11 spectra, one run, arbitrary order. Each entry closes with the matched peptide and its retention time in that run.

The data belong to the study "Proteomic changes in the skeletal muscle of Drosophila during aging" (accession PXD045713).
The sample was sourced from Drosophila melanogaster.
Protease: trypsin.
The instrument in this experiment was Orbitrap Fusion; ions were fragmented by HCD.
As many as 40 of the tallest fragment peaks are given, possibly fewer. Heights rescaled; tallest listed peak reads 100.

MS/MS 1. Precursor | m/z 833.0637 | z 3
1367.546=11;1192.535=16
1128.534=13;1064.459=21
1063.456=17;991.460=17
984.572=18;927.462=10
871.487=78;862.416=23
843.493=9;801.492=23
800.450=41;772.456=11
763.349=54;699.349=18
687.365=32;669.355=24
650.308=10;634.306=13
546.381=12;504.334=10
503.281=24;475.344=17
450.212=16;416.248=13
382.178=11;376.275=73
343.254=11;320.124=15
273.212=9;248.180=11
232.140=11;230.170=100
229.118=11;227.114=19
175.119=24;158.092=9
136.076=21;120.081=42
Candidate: [TMT6plex]-WSPSLAIFGDMGNENAQSMGR
Match confidence: high
Assigned peaks: whole tag (230.170); b6 (871.487); y7 (763.349); F immonium (120.081); b5 (800.450); b4 (687.365); y1 (175.119); b2 (503.281); b4-H2O (669.355); y10 isotope (1064.459); b7 (984.572); y10 (1063.456); y4 (450.212); internal FGD (320.124); b1 (416.248); y7^2+ (382.178); y2 (232.140); a5 (772.456); a6 (843.493); y1-NH3 (158.092)
Elution time: 118.8 minutes

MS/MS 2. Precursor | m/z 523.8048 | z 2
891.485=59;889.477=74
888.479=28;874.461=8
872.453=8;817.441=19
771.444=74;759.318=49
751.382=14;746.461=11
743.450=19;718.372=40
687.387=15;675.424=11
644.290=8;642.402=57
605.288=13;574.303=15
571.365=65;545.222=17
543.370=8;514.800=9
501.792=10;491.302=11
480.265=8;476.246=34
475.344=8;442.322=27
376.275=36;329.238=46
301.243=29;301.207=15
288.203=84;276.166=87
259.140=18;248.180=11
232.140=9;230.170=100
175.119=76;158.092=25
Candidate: [TMT6plex]-VIEAETR
Match confidence: fairly high
Competing matches: [TMT6plex]-VLEAETR (very low)
Assigned peaks, taking the likeliest candidate: whole tag (230.170); y2 (276.166); y1 (175.119); b5 (771.444); b3 (571.365); b4 (642.402); b1 (329.238); y6 (718.372); y4 (476.246); a1 (301.243); b2 (442.322); y1-NH3 (158.092); a5 (743.450); y2-NH3 (259.140); y5 (605.288); precursor-H2O^2+ (514.800); a3 (543.370)
Elution time: 33.7 minutes

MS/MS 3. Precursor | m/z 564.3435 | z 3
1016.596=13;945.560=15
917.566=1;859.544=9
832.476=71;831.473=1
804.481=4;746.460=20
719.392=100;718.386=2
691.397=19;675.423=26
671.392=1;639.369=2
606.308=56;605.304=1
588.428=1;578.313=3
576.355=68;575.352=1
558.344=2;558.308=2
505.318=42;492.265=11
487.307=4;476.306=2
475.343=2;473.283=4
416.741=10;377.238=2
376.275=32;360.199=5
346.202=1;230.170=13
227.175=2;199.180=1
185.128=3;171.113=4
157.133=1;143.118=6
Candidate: [TMT6plex]-FDNILLAVAEK[TMT6plex]
Match confidence: high
Assigned peaks: b4 (719.392); b5 (832.476); y3 (576.355); b3 (606.308); y2 (505.318); y1 (376.275); y4 (675.423); y5 (746.460); a4 (691.397); b6 (945.560); whole tag (230.170); b7 (1016.596); b2 (492.265); y6 (859.544); internal AV-CO (143.118); a5 (804.481); y2-H2O (487.307); internal AV (171.113); a3 (578.313); internal LA (185.128); b1 (377.238); precursor-H2O^3+ (558.344); internal IL (227.175); internal IL-CO (199.180); internal LA-CO (157.133); a6 (917.566)
Elution time: 134.9 minutes

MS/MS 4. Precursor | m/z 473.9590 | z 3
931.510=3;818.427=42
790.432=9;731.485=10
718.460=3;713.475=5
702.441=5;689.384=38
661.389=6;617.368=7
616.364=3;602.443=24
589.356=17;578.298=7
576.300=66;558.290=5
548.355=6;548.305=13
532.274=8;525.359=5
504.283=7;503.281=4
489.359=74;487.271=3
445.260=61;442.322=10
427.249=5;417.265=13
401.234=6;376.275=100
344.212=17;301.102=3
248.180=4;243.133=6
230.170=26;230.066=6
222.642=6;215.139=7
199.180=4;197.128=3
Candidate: [TMT6plex]-NTMLELLK[TMT6plex]
Match confidence: high
Assigned peaks: y1 (376.275); y2 (489.359); b3 (576.300); b2 (445.260); b5 (818.427); b4 (689.384); whole tag (230.170); y3 (602.443); b1 (344.212); a3 (548.305); a2 (417.265); y4 (731.485); a5 (790.432); internal LE-CO (215.139); a4 (661.389); internal LE (243.133); b2-H2O (427.249); b3-H2O (558.290); y4-H2O (713.475); b6 (931.510)
Elution time: 101.7 minutes

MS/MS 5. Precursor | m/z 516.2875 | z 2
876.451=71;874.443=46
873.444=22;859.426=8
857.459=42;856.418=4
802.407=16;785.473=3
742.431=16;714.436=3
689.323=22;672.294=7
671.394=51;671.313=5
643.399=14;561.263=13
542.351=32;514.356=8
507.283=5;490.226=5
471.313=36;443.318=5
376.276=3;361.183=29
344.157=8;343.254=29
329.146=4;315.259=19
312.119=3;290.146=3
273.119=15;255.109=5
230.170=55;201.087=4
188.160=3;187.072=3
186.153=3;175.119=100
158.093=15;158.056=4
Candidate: [TMT6plex]-LQAEADR
Match confidence: high
Assigned peaks: y1 (175.119); whole tag (230.170); b4 (671.394); b6 (857.459); b2 (471.313); b3 (542.351); b1 (343.254); y3 (361.183); y6 (689.323); a1 (315.259); b5 (742.431); y2-NH3 (273.119); y1-NH3 (158.093); a4 (643.399); y5 (561.263); y3-NH3 (344.157); a3 (514.356); y6-NH3 (672.294); y6-H2O (671.313); a2 (443.318); precursor-H2O^2+ (507.283); y4 (490.226); internal AE (201.087); internal QAE (329.146); y2 (290.146); a5 (714.436); internal AD (187.072)
Elution time: 29.9 minutes

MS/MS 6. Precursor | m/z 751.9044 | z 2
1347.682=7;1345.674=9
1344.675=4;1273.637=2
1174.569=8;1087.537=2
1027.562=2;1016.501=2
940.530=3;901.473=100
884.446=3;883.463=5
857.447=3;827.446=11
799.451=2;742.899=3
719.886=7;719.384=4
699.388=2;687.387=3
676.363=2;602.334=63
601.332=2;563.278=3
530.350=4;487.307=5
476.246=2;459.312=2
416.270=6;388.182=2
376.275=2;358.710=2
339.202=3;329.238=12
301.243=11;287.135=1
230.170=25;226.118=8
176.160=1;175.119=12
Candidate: [TMT6plex]-VSADPQISATER
Match confidence: high
Assigned peaks: y8 (901.473); b4 (602.334); whole tag (230.170); b1 (329.238); y1 (175.119); b6 (827.446); a1 (301.243); y11 (1174.569); internal PQ (226.118); b2 (416.270); y8-H2O (883.463); b3 (487.307); y5 (563.278); y8-NH3 (884.446); internal PQI (339.202); b7 (940.530); precursor-H2O^2+ (742.899); y6 (676.363); y3-NH3 (388.182); y10 (1087.537); y9 (1016.501); a3 (459.312); a6 (799.451); b8 (1027.562); b5 (699.388); y4 (476.246); y2-NH3 (287.135)
Elution time: 35.9 minutes

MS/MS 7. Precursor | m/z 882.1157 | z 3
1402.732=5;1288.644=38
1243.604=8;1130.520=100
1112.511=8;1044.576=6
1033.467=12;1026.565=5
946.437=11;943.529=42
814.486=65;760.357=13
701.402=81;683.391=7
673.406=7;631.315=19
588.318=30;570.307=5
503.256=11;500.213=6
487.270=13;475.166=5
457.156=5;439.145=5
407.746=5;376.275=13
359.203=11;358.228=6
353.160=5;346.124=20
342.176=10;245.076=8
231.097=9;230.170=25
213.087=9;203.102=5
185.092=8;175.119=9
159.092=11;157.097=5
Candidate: [TMT6plex]-QETLIETEDLLPSWEQGSPSR
Match confidence: high
Assigned peaks: y10 (1130.520); b4 (701.402); b5 (814.486); b6 (943.529); b9 (1288.644); b3 (588.318); whole tag (230.170); internal TED (346.124); y6 (631.315); y7 (760.357); b2 (487.270); y9 (1033.467); y3 (359.203); W immonium (159.092); y5 (503.256); y8 (946.437); y3-NH3 (342.176); internal ET-H2O (213.087); internal ET (231.097); y1 (175.119); internal PS (185.092); internal ED (245.076); y11 (1243.604); y10-H2O (1112.511); b4-H2O (683.391); a4 (673.406); b1 (358.228); b7 (1044.576); internal PSWE (500.213); internal ETED (475.166); b7-H2O (1026.565); b3-H2O (570.307); internal PS-CO (157.097); internal ET-CO (203.102)
Elution time: 104.4 minutes

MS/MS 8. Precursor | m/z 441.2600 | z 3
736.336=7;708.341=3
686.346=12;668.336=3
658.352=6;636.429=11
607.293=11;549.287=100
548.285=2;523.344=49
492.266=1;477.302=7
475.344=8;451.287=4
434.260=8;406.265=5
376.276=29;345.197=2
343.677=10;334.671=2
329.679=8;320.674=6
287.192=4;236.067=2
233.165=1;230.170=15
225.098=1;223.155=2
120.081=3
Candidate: [TMT6plex]-GFDHLFK[TMT6plex]
Match confidence: high
Assigned peaks: b3 (549.287); y2 (523.344); y1 (376.276); whole tag (230.170); b4 (686.346); y3 (636.429); b4^2+ (343.677); b2 (434.260); a4 (658.352); a2 (406.265); b1 (287.192); F immonium (120.081); b4-H2O (668.336); b4-H2O^2+ (334.671)
Elution time: 66.1 minutes

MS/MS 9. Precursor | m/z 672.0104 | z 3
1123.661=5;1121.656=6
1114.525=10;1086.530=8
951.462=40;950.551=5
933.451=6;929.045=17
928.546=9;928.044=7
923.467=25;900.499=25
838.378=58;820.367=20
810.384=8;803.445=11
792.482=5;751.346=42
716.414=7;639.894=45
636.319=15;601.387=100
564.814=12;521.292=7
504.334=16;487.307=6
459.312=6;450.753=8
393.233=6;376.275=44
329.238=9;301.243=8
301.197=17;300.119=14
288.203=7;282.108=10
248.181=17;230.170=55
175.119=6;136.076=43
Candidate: [TMT6plex]-YGADDSLYPSDPQK[TMT6plex]
Match confidence: high
Assigned peaks: y3 (601.387); b6 (838.378); whole tag (230.170); y1 (376.275); Y immonium (136.076); b5 (751.346); b7 (951.462); y6 (900.499); a7 (923.467); b6-H2O (820.367); y3^2+ (301.197); y2 (504.334); b4 (636.319); internal PSD (300.119); y5 (803.445); b8 (1114.525); internal PSD-H2O (282.108); y6^2+ (450.753); a8 (1086.530); a6 (810.384); y4 (716.414); b3 (521.292); y2-NH3 (487.307); b1 (393.233); b7-H2O (933.451)
Elution time: 52.7 minutes

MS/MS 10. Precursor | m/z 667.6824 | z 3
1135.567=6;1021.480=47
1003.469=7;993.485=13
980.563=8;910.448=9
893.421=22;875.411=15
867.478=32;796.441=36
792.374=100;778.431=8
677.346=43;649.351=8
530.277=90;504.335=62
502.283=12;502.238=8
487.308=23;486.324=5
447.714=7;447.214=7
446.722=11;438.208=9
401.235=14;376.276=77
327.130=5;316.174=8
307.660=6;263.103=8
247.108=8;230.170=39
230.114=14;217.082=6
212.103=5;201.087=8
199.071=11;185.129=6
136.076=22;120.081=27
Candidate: [TMT6plex]-GNEFDTQLAEYQK[TMT6plex]
Match confidence: high
Assigned peaks: b5 (792.374); b3 (530.277); y1 (376.276); y2 (504.335); b7 (1021.480); b4 (677.346); whole tag (230.170); y4 (796.441); y5 (867.478); F immonium (120.081); y2-NH3 (487.308); b6 (893.421); Y immonium (136.076); b6-H2O (875.411); b2 (401.235); internal TQ (230.114); a7 (993.485); a3 (502.283); internal DT-H2O (199.071); y4-H2O (778.431); a4 (649.351); internal FD (263.103); y6 (980.563); internal AE (201.087); b7-H2O (1003.469); internal DT (217.082); internal LA (185.129); y2-H2O (486.324); internal TQ-H2O (212.103)
Elution time: 61.5 minutes

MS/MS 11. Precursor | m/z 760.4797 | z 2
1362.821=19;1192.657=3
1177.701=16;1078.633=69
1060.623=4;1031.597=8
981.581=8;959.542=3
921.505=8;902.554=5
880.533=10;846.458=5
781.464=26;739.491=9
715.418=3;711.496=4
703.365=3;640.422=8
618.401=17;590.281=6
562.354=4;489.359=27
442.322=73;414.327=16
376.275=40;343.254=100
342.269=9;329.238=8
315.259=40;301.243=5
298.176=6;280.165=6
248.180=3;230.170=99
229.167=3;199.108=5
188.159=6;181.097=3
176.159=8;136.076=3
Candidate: [TMT6plex]-IVPTVYELK[TMT6plex]
Match confidence: high
Assigned peaks: b1 (343.254); whole tag (230.170); b2 (442.322); y7 (1078.633); a1 (315.259); y1 (376.275); y2 (489.359); y4 (781.464); y3 (618.401); a2 (414.327); y8 (1177.701); y5 (880.533); b5 (739.491); b4 (640.422); b7 (1031.597); y6 (981.581); internal VPT (298.176); internal VPT-H2O (280.165); internal PTVYE (590.281); b6 (902.554); internal PT (199.108); y7-H2O (1060.623); a5 (711.496); Y immonium (136.076); internal PT-H2O (181.097); internal PTVYEL (703.365)
Elution time: 99.2 minutes